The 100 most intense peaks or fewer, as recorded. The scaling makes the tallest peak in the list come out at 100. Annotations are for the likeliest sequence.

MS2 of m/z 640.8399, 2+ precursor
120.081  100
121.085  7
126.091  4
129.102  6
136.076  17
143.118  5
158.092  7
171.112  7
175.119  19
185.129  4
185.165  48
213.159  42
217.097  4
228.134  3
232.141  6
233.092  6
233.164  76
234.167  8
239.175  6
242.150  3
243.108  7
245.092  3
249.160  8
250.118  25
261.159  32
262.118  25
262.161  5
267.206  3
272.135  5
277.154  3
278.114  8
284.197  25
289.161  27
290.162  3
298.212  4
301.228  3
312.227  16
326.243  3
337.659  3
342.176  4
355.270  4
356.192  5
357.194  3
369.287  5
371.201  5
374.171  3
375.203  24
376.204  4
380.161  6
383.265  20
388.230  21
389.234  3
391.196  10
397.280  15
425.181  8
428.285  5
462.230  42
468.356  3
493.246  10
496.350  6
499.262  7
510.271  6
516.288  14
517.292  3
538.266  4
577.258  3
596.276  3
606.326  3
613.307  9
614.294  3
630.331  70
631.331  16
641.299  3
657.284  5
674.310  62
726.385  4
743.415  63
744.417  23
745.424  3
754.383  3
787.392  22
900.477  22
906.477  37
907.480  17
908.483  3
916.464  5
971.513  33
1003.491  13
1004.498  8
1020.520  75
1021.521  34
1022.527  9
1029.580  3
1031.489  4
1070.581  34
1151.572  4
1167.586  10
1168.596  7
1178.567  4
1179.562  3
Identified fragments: 175.119 (y1 +R), 232.141 (y2 +G), 289.161 (y3 +G), 388.230 (y4 +V), 516.288 (y5 +Q), 630.331 (y6 +N), 743.415 (y7 +L), 906.477 (y8 +Y), 1020.520 (y9 +N), 1167.586 (y10 +F), 261.159 (b2 +LF), 375.203 (b3 +N), 538.266 (b4 +Y), 158.092 (y1-NH3), 272.135 (y3-NH3), 371.201 (y4-NH3), 499.262 (y5-NH3), 613.307 (y6-NH3), 726.385 (y7-NH3), 1003.491 (y9-NH3), 233.164 (a2), 510.271 (a4), 228.134 (int LN), 243.108 (int NQ), 249.160 (int YL-CO), 250.118 (int NY-CO), 262.118 (int FN), 277.154 (int YL), 278.114 (int NY), 342.176 (int NQV), 356.192 (int LNQ), 391.196 (int NYL), 425.181 (int FNY), 120.081 (Imm-F), 136.076 (Imm-Y), 121.085 (Imm-F 13C), 234.167 (a2 13C), 262.161 (b2 13C), 290.162 (y3 13C), 376.204 (b3 13C), 389.234 (y4 13C), 517.292 (y5 13C), 631.331 (y6 13C), 744.417 (y7 13C), 745.424 (y7 13C2), 907.480 (y8 13C), 908.483 (y8 13C2), 1004.498 (y9-NH3 13C), 1021.521 (y9 13C), 1022.527 (y9 13C2), 1168.596 (y10 13C)
Suggested sequence: LFNYLNQVGGR - 0.99
PTMs: none
Theoretical neutral mass: 1279.6673 Da
Mass error: -1.6 ppm
Share of listed intensity explained: 63%
Bond coverage: 10 of 10
Residues the ladder does not order: none

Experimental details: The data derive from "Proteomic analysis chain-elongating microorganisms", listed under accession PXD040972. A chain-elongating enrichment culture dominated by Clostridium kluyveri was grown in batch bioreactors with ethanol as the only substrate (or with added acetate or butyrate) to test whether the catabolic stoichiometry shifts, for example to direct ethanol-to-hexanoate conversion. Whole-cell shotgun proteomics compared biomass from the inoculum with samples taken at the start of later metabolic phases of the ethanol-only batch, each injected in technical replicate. Conditions of this sample: organism: Clostridium kluyveri-dominated enrichment culture; material: cell pellet; medium: mineral medium. The peptides result from digestion with trypsin. Setup: Q Exactive, HCD.